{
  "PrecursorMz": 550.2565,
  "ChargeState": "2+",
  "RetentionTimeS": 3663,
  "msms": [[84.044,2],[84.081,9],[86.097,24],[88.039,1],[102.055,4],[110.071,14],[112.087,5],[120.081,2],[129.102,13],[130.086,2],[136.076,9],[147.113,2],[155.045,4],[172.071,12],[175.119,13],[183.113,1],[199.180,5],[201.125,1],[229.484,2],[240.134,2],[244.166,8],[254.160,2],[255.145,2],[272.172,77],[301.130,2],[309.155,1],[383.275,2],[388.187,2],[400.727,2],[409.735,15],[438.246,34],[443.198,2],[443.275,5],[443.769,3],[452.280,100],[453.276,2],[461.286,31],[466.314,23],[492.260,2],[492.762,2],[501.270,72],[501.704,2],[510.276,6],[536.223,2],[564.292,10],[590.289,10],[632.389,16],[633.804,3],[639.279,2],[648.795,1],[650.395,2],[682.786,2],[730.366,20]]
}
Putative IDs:
#1 ILRT(ph)PS(ph)PR, confident, 99%
PTMs: phosphorylation on T4 and phosphorylation on S6
Molecular formula: C41H76N14O17P2
Error: -0.3 ppm
Cleavages seen: 4 of 7
Order not shown by the fragments: I1-R3, P5-S6
Peak assignments: 272.172 y_2, 501.270 precursor-H3PO4++, 438.246 y_4-H3PO4, 86.097 imm(L/I), 466.314 b_4-H3PO4, 730.366 b_6-H3PO4, 175.119 y_1, 564.292 b_4, 199.180 a_2, 112.087 imm(R-NH3), 536.223 y_4, 388.187 y_6-H3PO4++, 254.160 y_2-H2O, 255.145 y_2-NH3, 383.275 b_3

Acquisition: Taxonomy: Caenorhabditis elegans. Recorded for this sample: material: whole animals, neuronal proteins labelled by TurboID; genotype: pan-neuronal pkc-1(A160E) gain of function; pan-neuronal TurboID; time: young adult; extract: streptavidin-enriched proteins, phosphopeptides. The proteins underwent trypsin digestion. Measured on Q Exactive HF (HCD).